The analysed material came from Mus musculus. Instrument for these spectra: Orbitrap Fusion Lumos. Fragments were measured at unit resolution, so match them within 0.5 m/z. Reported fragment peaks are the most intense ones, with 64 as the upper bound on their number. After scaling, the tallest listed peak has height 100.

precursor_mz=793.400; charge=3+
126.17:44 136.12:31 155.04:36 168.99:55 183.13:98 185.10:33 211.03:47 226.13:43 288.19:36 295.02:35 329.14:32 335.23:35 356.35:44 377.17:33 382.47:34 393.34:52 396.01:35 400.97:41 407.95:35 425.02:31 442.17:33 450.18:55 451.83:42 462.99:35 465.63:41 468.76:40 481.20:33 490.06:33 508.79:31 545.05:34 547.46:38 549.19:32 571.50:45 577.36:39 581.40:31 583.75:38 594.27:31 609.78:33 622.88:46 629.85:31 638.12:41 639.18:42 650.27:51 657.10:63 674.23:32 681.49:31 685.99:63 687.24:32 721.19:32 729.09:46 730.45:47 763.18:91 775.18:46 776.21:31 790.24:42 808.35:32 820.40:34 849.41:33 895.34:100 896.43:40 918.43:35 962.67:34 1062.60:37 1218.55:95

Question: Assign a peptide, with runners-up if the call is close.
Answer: S[Phospho]PQLGVQAGLEPILSSATVDSTK
Probability correct: 99%

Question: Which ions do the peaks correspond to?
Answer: 335.23 is y3, 450.18 is y4, 549.19 is y5, 609.78 is y12²⁺, 650.27 is y6, 674.23 is y13²⁺, 685.99 is b13²⁺, 721.19 is y7, 790.24 is b7, 808.35 is y8, 820.40 is b9-H3PO4 or b16-H2O²⁺, 895.34 is y9, 896.43 is y9 M+1, 918.43 is b9, 1218.55 is y12